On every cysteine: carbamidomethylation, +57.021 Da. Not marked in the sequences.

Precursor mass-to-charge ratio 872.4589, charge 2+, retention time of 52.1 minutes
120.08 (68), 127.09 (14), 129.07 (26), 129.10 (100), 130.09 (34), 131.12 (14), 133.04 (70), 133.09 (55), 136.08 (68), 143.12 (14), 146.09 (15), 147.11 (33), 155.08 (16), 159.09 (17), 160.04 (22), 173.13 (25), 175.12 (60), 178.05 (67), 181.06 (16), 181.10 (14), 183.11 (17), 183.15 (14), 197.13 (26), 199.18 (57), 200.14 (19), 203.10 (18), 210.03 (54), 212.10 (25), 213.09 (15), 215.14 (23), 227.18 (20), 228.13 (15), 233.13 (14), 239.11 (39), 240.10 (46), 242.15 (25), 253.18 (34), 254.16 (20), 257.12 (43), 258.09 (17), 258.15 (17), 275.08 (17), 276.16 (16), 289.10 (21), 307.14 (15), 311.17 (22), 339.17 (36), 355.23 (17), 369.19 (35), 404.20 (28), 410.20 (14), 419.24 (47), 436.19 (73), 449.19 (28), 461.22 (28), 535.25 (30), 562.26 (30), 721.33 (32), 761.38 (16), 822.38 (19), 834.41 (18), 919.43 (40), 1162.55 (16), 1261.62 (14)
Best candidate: LIQQVAQEIWVCEK (99%)
Mods: only the fixed ones | Molecular formula: C78H126N20O23S | Theoretical neutral mass: 1742.9025 Da | Precursor mass error: +0.4 ppm | Backbone bonds with an ion: 10 of 13 | Observed mass: 1742.903 Da
Fragment annotation: 147.11 -> y1+, 276.16 -> y2+, 436.19 -> y3+, 535.25 -> y4+, 721.33 -> y5+, 834.41 -> y6+, 1162.55 -> y9+, 1261.62 -> y10+, 227.18 -> b2+, 355.23 -> b3+, 129.10 -> y1-H2O+, 130.09 -> y1-NH3+, 258.15 -> y2-H2O+, 199.18 -> a2+, 133.04 -> immonium C(cam), 159.09 -> immonium W

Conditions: Biological source: Xenopus laevis. Sample details: material: oocyte lysate, cross-linked, size-exclusion void-volume fractions; time: stage II oocyte. Enzyme used for proteolysis: trypsin. Mass spectrometer used: Q Exactive.